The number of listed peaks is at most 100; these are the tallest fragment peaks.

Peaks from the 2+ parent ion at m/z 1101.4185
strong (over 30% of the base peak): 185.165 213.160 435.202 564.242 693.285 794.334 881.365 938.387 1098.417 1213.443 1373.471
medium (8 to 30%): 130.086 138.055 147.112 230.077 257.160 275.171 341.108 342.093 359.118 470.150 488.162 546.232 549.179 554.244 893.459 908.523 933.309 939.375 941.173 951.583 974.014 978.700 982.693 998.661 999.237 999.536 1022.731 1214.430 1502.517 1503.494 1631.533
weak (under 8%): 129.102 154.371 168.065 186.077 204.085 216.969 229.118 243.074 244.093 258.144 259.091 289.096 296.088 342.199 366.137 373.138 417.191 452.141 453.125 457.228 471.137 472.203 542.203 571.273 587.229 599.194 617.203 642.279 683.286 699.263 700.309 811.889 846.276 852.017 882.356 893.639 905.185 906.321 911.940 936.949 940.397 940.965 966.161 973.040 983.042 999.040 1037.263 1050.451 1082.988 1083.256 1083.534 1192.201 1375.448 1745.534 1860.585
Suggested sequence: IVEDNEEC[+57.0215]DC[+57.0215]GSTEEC[+57.0215]QK
Reliability: very high
Formula: C83H132N24O40S3; Matched intensity: 63%; Backbone bonds with an ion: 16 of 17; Species: Homo sapiens; Order taken from the database: I1-V2
Matched peaks:
ion	m/z
y(1)	147.112
y(2)	275.171
y(3)	435.202
y(4)	564.242
y(5)	693.285
y(6)	794.334
y(7)	881.365
y(8)	938.387
y(9)	1098.417
y(10)	1213.443
y(11)	1373.471
y(12)	1502.517
b(2)	213.160
b(3)	342.199
b(4)	457.228
b(5)	571.273
b(6)	700.309
y(1)-H2O	129.102
y(1)-NH3	130.086
y(2)-H2O	257.160
y(2)-NH3	258.144
y(3)-H2O	417.191
y(4)-H2O	546.232
b(5)-NH3	554.244
b(6)-NH3	683.286
a(2)	185.165
int(VE)	229.118
int(DN)	230.077
int(NE)	244.093
int(EE)	259.091
int(C[+57.0215]Q)	289.096
int(EDN-H2O)	341.108
int(EDN)	359.118
int(EDNE)	488.162

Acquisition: The sample derives from Homo sapiens. Experimental condition: material: ejaculated spermatozoa. Cleavage enzyme: trypsin. How were the ions fragmented? By HCD.